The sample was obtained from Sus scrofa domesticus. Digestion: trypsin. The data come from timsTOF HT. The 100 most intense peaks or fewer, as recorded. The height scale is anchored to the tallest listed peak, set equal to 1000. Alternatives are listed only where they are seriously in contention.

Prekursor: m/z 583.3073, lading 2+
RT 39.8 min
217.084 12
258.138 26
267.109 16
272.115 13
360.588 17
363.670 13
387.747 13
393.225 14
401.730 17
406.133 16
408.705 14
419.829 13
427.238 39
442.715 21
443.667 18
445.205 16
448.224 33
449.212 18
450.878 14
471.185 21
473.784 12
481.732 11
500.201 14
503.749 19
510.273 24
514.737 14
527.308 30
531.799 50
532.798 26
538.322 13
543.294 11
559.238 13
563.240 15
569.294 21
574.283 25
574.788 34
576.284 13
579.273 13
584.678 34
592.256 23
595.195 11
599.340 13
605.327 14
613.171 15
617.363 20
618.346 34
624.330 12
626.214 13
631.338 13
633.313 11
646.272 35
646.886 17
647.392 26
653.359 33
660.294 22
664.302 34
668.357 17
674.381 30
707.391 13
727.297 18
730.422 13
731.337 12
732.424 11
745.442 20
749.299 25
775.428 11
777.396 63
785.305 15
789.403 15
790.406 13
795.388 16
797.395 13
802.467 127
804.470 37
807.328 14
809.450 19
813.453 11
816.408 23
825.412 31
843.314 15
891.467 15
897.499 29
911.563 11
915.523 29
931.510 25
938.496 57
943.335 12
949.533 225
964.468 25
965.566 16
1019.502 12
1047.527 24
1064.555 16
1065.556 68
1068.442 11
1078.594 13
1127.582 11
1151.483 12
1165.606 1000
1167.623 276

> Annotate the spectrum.
745.44 -> y6+; 802.47 -> y7+; 401.73 -> y7++; 949.53 -> y8+; 1064.56 -> y9+; 217.08 -> b2+; 664.30 -> b6+; 1019.50 -> b9+; 599.34 -> y5-H2O+; 393.23 -> y7-NH3++; 931.51 -> y8-H2O+; 1047.53 -> y9-NH3+; 646.27 -> b6-H2O+; 574.79 -> parent-NH3++; 1165.61 -> parent+

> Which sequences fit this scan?
TDFGKDLIEK (confidence 0.99)

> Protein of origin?
Apolipoprotein A-II (APOA2, A0A4X1VK69), residues 42 to 51.

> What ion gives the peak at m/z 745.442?
Assignment for m/z 745.442: y6+, i.e. the last 6 residues (KDLIEK), charge 1+.